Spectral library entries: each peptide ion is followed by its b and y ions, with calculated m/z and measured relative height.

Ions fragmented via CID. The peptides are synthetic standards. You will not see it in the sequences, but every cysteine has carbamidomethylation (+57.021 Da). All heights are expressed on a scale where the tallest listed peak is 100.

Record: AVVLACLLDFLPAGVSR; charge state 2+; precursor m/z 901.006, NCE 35
x=262.151 intensity=2 id=y_2
x=361.219 intensity=1 id=y_3
x=383.265 intensity=1 id=b_4
x=418.241 intensity=2 id=y_4
x=423.745 intensity=1 id=y_8^2
x=454.302 intensity=1 id=b_5
x=489.278 intensity=3 id=y_5
x=586.331 intensity=100 id=y_6
x=594.343 intensity=1 id=y_11^2
x=614.333 intensity=1 id=b_6
x=674.358 intensity=2 id=y_12^2
x=699.415 intensity=24 id=y_7
x=727.417 intensity=4 id=b_7
x=766.419 intensity=4 id=y_14^2
x=815.953 intensity=1 id=y_15^2
x=840.501 intensity=14 id=b_8
x=846.483 intensity=12 id=y_8
x=955.528 intensity=12 id=b_9
x=961.510 intensity=15 id=y_9
x=1074.594 intensity=6 id=y_10
x=1102.597 intensity=22 id=b_10
x=1187.678 intensity=2 id=y_11
x=1215.681 intensity=67 id=b_11
x=1312.733 intensity=1 id=b_12
x=1347.709 intensity=4 id=y_12
x=1383.771 intensity=2 id=b_13
x=1418.746 intensity=1 id=y_13
x=1440.792 intensity=1 id=b_14
x=1531.830 intensity=1 id=y_14
x=1539.860 intensity=3 id=b_15
x=1626.892 intensity=1 id=b_16

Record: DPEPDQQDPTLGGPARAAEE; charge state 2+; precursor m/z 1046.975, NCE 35
x=342.130 intensity=2 id=b_3
x=348.140 intensity=1 id=y_3
x=419.177 intensity=1 id=y_4
x=439.182 intensity=2 id=b_4
x=485.751 intensity=1 id=y_10^2
x=536.275 intensity=1 id=y_11^2
x=554.209 intensity=4 id=b_5
x=575.278 intensity=4 id=y_5
x=646.315 intensity=1 id=y_6
x=682.268 intensity=3 id=b_6
x=706.344 intensity=1 id=y_14^2
x=743.368 intensity=7 id=y_7
x=770.374 intensity=3 id=y_15^2
x=800.390 intensity=9 id=y_8
x=810.326 intensity=11 id=b_7
x=827.887 intensity=1 id=y_16^2
x=837.890 intensity=3 id=b_16^2
x=857.411 intensity=28 id=y_9
x=873.408 intensity=8 id=b_17^2
x=876.413 intensity=100 id=y_17^2
x=908.927 intensity=11 id=b_18^2
x=925.353 intensity=31 id=b_8
x=940.935 intensity=8 id=y_18^2
x=970.495 intensity=6 id=y_10
x=973.448 intensity=31 id=b_19^2
x=989.461 intensity=14 id=y_19^2
x=1022.406 intensity=2 id=b_9
x=1071.543 intensity=1 id=y_11
x=1123.454 intensity=2 id=b_10
x=1168.596 intensity=56 id=y_12
x=1236.538 intensity=10 id=b_11
x=1283.623 intensity=12 id=y_13
x=1293.559 intensity=3 id=b_12
x=1350.581 intensity=2 id=b_13
x=1411.681 intensity=4 id=y_14
x=1447.634 intensity=1 id=b_14
x=1518.671 intensity=1 id=b_15
x=1539.740 intensity=5 id=y_15
x=1654.767 intensity=1 id=y_16
x=1674.772 intensity=1 id=b_16
x=1745.809 intensity=1 id=b_17
x=1751.819 intensity=5 id=y_17
x=1816.846 intensity=1 id=b_18
x=1880.862 intensity=1 id=y_18

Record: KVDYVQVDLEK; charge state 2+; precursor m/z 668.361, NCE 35
x=228.171 intensity=6 id=b_2
x=276.155 intensity=5 id=y_2
x=302.171 intensity=1 id=y_5^2
x=303.168 intensity=1 id=b_5^2
x=343.198 intensity=19 id=b_3
x=366.200 intensity=1 id=y_6^2
x=367.198 intensity=1 id=b_6^2
x=389.239 intensity=32 id=y_3
x=415.735 intensity=1 id=y_7^2
x=416.732 intensity=1 id=b_7^2
x=474.245 intensity=1 id=b_8^2
x=497.266 intensity=1 id=y_8^2
x=504.266 intensity=22 id=y_4
x=506.261 intensity=10 id=b_4
x=530.787 intensity=1 id=b_9^2
x=554.780 intensity=1 id=y_9^2
x=595.309 intensity=6 id=b_10^2
x=603.335 intensity=18 id=y_5
x=604.314 intensity=7 id=y_10^2
x=605.329 intensity=21 id=b_5
x=731.393 intensity=31 id=y_6
x=733.388 intensity=9 id=b_6
x=830.462 intensity=41 id=y_7
x=832.456 intensity=16 id=b_7
x=947.483 intensity=46 id=b_8
x=993.525 intensity=57 id=y_8
x=1060.567 intensity=14 id=b_9
x=1108.552 intensity=100 id=y_9
x=1189.610 intensity=25 id=b_10
x=1207.620 intensity=62 id=y_10

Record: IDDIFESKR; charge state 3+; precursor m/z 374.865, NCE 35
x=152.111 intensity=1 id=y_2^2
x=175.119 intensity=1 id=y_1
x=195.627 intensity=3 id=y_3^2
x=229.118 intensity=9 id=b_2
x=260.148 intensity=1 id=y_4^2
x=303.214 intensity=1 id=y_2
x=333.682 intensity=3 id=y_5^2
x=344.145 intensity=2 id=b_3
x=390.224 intensity=5 id=y_6^2
x=390.246 intensity=5 id=y_3
x=447.738 intensity=35 id=y_7^2
x=457.229 intensity=1 id=b_4
x=505.251 intensity=100 id=y_8^2
x=519.289 intensity=1 id=y_4
x=604.298 intensity=1 id=b_5
x=666.357 intensity=2 id=y_5
x=733.340 intensity=1 id=b_6
x=779.441 intensity=1 id=y_6

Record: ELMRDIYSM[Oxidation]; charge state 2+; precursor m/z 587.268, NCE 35
x=166.053 intensity=5 id=y_1
x=243.134 intensity=5 id=b_2
x=253.085 intensity=89 id=y_2
x=265.641 intensity=1 id=b_4^2
x=323.155 intensity=1 id=b_5^2
x=374.174 intensity=1 id=b_3
x=400.684 intensity=1 id=y_6^2
x=416.149 intensity=100 id=y_3
x=461.229 intensity=1 id=b_7^2
x=466.204 intensity=3 id=y_7^2
x=504.745 intensity=3 id=b_8^2
x=522.746 intensity=2 id=y_8^2
x=529.233 intensity=5 id=y_4
x=530.276 intensity=8 id=b_4
x=644.260 intensity=6 id=y_5
x=645.302 intensity=8 id=b_5
x=758.387 intensity=81 id=b_6
x=800.361 intensity=14 id=y_6
x=921.450 intensity=95 id=b_7
x=931.401 intensity=19 id=y_7
x=1008.482 intensity=38 id=b_8
x=1044.485 intensity=1 id=y_8

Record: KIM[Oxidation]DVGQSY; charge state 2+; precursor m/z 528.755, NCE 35
x=182.081 intensity=29 id=y_1
x=242.186 intensity=2 id=b_2
x=269.113 intensity=62 id=y_2
x=302.162 intensity=1 id=b_5^2
x=330.673 intensity=1 id=b_6^2
x=389.222 intensity=24 id=b_3
x=394.702 intensity=2 id=b_7^2
x=397.172 intensity=4 id=y_3
x=438.218 intensity=36 id=b_8^2
x=454.193 intensity=53 id=y_4
x=504.249 intensity=10 id=b_4
x=553.262 intensity=7 id=y_5
x=603.317 intensity=100 id=b_5
x=660.339 intensity=7 id=b_6
x=668.289 intensity=21 id=y_6
x=788.397 intensity=86 id=b_7
x=815.324 intensity=4 id=y_7
x=875.429 intensity=55 id=b_8
x=928.408 intensity=1 id=y_8

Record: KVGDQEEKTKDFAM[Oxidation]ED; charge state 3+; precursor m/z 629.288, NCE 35
x=228.171 intensity=1 id=b_2
x=263.087 intensity=6 id=y_2
x=285.192 intensity=1 id=b_3
x=329.164 intensity=2 id=b_6^2
x=393.685 intensity=1 id=b_7^2
x=400.219 intensity=14 id=b_4
x=410.123 intensity=10 id=y_3
x=436.179 intensity=1 id=y_7^2
x=457.733 intensity=2 id=b_8^2
x=481.160 intensity=4 id=y_4
x=486.703 intensity=1 id=y_8^2
x=508.256 intensity=3 id=b_9^2
x=528.278 intensity=3 id=b_5
x=550.750 intensity=4 id=y_9^2
x=572.304 intensity=14 id=b_10^2
x=615.271 intensity=20 id=y_10^2
x=629.817 intensity=1 id=b_11^2
x=657.320 intensity=21 id=b_6
x=679.793 intensity=1 id=y_11^2
x=703.352 intensity=11 id=b_12^2
x=738.870 intensity=15 id=b_13^2
x=743.822 intensity=15 id=y_12^2
x=786.363 intensity=13 id=b_7
x=801.335 intensity=3 id=y_13^2
x=812.388 intensity=79 id=b_14^2
x=829.846 intensity=35 id=y_14^2
x=871.350 intensity=8 id=y_7
x=876.909 intensity=16 id=b_15^2
x=879.380 intensity=100 id=y_15^2
x=914.458 intensity=8 id=b_8
x=972.398 intensity=9 id=y_8
x=1015.505 intensity=2 id=b_9
x=1100.493 intensity=2 id=y_9
x=1229.535 intensity=1 id=y_10
x=1358.578 intensity=1 id=y_11
x=1405.696 intensity=1 id=b_12

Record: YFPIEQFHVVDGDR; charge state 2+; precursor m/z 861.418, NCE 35
x=290.146 intensity=1 id=y_2
x=311.139 intensity=1 id=b_2
x=347.167 intensity=8 id=y_3
x=399.199 intensity=1 id=y_7^2
x=408.192 intensity=1 id=b_3
x=462.194 intensity=3 id=y_4
x=521.276 intensity=1 id=b_4
x=536.762 intensity=1 id=y_9^2
x=561.263 intensity=6 id=y_5
x=581.290 intensity=1 id=b_9^2
x=601.283 intensity=4 id=y_10^2
x=650.318 intensity=1 id=b_5
x=657.826 intensity=1 id=y_11^2
x=660.331 intensity=5 id=y_6
x=688.338 intensity=1 id=b_11^2
x=706.352 intensity=100 id=y_12^2
x=716.848 intensity=1 id=b_12^2
x=778.377 intensity=2 id=b_6
x=779.886 intensity=5 id=y_13^2
x=797.390 intensity=11 id=y_7
x=925.445 intensity=2 id=b_7
x=944.458 intensity=7 id=y_8
x=1062.504 intensity=3 id=b_8
x=1072.517 intensity=7 id=y_9
x=1161.573 intensity=5 id=b_9
x=1201.560 intensity=7 id=y_10
x=1260.641 intensity=3 id=b_10
x=1314.644 intensity=2 id=y_11
x=1375.668 intensity=8 id=b_11
x=1411.696 intensity=7 id=y_12
x=1432.690 intensity=1 id=b_12
x=1547.717 intensity=2 id=b_13
x=1558.765 intensity=1 id=y_13

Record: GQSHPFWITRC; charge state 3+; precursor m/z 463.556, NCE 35
x=168.078 intensity=1 id=y_2^2
x=179.048 intensity=4 id=y_1
x=186.087 intensity=13 id=b_2
x=218.602 intensity=5 id=y_3^2
x=254.119 intensity=1 id=b_5^2
x=273.119 intensity=1 id=b_3
x=275.144 intensity=23 id=y_4^2
x=327.653 intensity=5 id=b_6^2
x=335.150 intensity=8 id=y_2
x=368.184 intensity=13 id=y_5^2
x=410.178 intensity=9 id=b_4
x=420.693 intensity=33 id=b_7^2
x=436.197 intensity=100 id=y_3
x=441.718 intensity=4 id=y_6^2
x=477.235 intensity=41 id=b_8^2
x=490.245 intensity=22 id=y_7^2
x=507.231 intensity=1 id=b_5
x=527.759 intensity=7 id=b_9^2
x=549.281 intensity=44 id=y_4
x=558.774 intensity=6 id=y_8^2
x=602.290 intensity=88 id=y_9^2
x=605.809 intensity=11 id=b_10^2
x=654.299 intensity=6 id=b_6
x=666.319 intensity=1 id=y_10^2
x=735.361 intensity=8 id=y_5
x=840.379 intensity=13 id=b_7
x=882.429 intensity=1 id=y_6
x=953.463 intensity=2 id=b_8
x=979.482 intensity=3 id=y_7